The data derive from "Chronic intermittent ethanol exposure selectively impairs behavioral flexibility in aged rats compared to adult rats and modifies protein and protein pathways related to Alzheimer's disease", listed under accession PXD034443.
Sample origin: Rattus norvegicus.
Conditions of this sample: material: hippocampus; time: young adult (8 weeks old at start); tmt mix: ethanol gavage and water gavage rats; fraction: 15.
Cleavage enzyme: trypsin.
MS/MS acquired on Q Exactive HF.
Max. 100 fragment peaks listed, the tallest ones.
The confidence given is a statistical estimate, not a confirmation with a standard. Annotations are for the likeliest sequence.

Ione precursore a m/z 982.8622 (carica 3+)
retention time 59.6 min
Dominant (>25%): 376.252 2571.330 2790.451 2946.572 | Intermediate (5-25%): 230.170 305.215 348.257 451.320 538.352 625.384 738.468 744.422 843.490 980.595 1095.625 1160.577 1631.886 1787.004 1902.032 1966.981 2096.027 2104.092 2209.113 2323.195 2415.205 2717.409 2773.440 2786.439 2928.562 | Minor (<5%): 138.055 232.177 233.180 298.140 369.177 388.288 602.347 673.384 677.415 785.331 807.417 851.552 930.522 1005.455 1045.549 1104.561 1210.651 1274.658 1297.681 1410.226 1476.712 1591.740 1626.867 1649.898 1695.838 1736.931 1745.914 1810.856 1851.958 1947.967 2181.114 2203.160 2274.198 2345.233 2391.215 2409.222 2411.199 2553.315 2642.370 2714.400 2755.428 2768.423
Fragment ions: 451.32: y1; 538.35: y2; 625.38: y3; 738.47: y4; 851.55: y5; 980.60: y6; 1095.63: y7; 1210.65: y8; 1297.68: y9; 1787.00: y11; 1902.03: y12; 2104.09: y14; 2203.16: y15; 2274.20: y16; 2345.23: y17; 2571.33: y19; 376.25: b1; 602.35: b3; 673.38: b4; 744.42: b5; 843.49: b6; 930.52: b7; 1045.55: b8; 1160.58: b9; 1649.90: b11; 1736.93: b12; 1851.96: b13; 1966.98: b14; 2096.03: b15; 2209.11: b16; 2409.22: b18; 2553.32: y19-H2O; 1631.89: b11-H2O; 2391.22: b18-H2O; 348.26: a1; 2181.11: a16; 2946.57: p; 298.14: internal-PEA; 369.18: internal-PEAA; 305.22: cleaved tag
Best candidate: (+304.21)-APEAAVSDDGK(+304.21)SDDELLSSK(+304.21), near certain, 99%
Molecular formula: C107[13C]21H211N25[15N]6O46 | Explained intensity: 68% | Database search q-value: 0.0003 | Measured neutral mass: 2945.565 Da